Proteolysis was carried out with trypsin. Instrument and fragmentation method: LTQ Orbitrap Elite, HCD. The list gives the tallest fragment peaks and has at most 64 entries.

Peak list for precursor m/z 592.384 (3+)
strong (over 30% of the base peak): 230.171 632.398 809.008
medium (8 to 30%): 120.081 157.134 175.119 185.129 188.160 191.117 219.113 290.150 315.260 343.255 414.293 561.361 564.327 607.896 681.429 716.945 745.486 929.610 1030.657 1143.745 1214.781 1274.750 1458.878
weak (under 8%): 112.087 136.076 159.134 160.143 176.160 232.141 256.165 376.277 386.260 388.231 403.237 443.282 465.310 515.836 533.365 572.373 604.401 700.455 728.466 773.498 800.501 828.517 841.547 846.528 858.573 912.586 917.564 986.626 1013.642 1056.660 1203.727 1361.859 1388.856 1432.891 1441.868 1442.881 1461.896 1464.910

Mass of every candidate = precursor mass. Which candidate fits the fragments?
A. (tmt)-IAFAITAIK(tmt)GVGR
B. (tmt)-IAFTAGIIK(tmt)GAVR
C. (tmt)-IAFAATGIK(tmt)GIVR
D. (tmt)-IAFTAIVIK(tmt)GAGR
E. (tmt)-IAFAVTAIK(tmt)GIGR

It's A: (tmt)-IAFAITAIK(tmt)GVGR.

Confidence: 99%
Fragment ions:
imm(R-NH3) 112.087
imm(F) 120.081
internal-AI-CO 157.134
y1 175.119
internal-AI 185.129
internal-AF-CO 191.117
internal-AF 219.113
cleaved tag 230.171
y2 232.141
internal-AFA 290.150
a1 315.260
b1 343.255
y4 388.231
internal-AFAI 403.237
b2 414.293
y7 2+ 465.310
y8 2+ 515.836
a3 533.365
b3 561.361
y9 2+ 572.373
a4 604.401
y10 2+ 607.896
b4 632.398
y11 2+ 681.429
y12 2+ 716.945
y5-NH3 728.466
b5 745.486
b6-H2O 828.517
y6-NH3 841.547
b6 846.528
y6 858.573
y7-NH3 912.586
b7 917.564
y7 929.610
y8-NH3 1013.642
b8 1030.657
y9 1143.745
y10 1214.781
y11 1361.859
y12 1432.891